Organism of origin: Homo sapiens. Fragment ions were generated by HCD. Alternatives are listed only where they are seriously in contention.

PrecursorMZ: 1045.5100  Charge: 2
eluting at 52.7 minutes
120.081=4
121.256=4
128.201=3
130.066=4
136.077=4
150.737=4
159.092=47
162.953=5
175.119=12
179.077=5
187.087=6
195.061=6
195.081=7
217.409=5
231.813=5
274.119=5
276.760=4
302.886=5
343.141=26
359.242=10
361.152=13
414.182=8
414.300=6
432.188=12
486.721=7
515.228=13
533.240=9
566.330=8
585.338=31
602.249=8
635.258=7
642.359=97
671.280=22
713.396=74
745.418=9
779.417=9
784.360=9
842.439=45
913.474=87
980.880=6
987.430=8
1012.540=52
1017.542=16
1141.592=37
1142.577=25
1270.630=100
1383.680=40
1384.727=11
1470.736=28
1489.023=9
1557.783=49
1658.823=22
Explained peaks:
  175.12 y1
  359.24 y3
  585.34 y5
  642.36 y6
  713.40 y7
  842.44 y8
  913.47 y9
  1012.54 y10
  1141.59 y11
  1270.63 y12
  1470.74 y14
  1557.78 y15
  1658.82 y16
  361.15 b3
  432.19 b4
  533.24 b5
  343.14 b3-H2O
  414.18 b4-H2O
  515.23 b5-H2O
  274.12 int(SW)
  159.09 immonium W
Suggested sequence: SSWATSSIEEVAEAGPEALR [0.99]
Calculated monoisotopic mass: 2088.9964 Da | Precursor error: +4.3 ppm | Matched intensity: 74% | Bond coverage: 14 of 19 | From protein: 2-Hydroxyacid oxidase 1 (HAO1, Q9UJM8) | Species: Homo sapiens | Precursor neutral mass: 2089.005 Da